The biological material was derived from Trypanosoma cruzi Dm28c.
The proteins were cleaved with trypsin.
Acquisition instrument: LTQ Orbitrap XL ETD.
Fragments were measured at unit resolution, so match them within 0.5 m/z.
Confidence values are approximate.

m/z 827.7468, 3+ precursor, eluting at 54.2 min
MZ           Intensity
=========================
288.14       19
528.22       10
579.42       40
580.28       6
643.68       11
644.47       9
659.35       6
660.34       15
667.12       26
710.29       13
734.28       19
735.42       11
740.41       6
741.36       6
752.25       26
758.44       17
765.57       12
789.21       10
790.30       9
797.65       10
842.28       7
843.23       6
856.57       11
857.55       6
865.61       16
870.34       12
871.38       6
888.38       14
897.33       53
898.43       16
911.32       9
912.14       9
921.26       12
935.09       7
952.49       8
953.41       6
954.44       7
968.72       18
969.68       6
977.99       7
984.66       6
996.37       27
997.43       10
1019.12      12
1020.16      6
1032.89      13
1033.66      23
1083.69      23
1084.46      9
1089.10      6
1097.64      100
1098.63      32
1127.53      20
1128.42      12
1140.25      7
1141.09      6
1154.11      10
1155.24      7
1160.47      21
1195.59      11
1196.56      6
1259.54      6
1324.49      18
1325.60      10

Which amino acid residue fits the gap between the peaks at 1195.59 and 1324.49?
It works out to 128.90, which fits glutamate (E) (residue mass 129.04).

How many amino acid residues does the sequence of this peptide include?
Its length is 20 residues.

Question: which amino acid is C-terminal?
Arginine, written R.

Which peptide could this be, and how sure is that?
  [-17.0265]-QLEELRAENEELRVENEELR - near certain

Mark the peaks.
y_2 +LR 288.14, y_5 +NEE 660.34, y_6 +E 789.21, y_7 +V 888.38, y_9++ +LR 579.42, y_10++ +E 643.68, y_12++ +NE 765.57, y_14++ +AE 865.61, y_16+++ +LR 667.12, b_6 752.25, b_8 +AE 952.49, b_10 +NE 1195.59, b_11 +E 1324.49, b_13++ +LR 797.65, b_15++ +VE 911.32, b_16++ +N 968.72, b_17++ +E 1032.89, b_18++ +E 1097.64, b_19++ +L 1154.11, y_4-H2O 528.22, y_7-H2O 870.34, y_14-H2O++ 856.57, b_6-H2O 734.28, y_17+++ or b_12-H2O++ 710.29, b_6-H2O M+1 735.42, b_8 M+1 953.41, b_10 M+1 1196.56, b_11 M+1 1325.60

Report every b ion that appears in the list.
b6, b8, b10, b11, b13, b15, b16, b17, b18 and b19.

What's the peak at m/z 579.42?
The signal at m/z 579.42 corresponds to y_9++, namely the last 9 residues (LRVENEELR), charge 2+.

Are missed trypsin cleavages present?
2: after R6 and R13.

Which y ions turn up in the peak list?
y2, y5, y6, y7, y9, y10, y12, y14 and y16.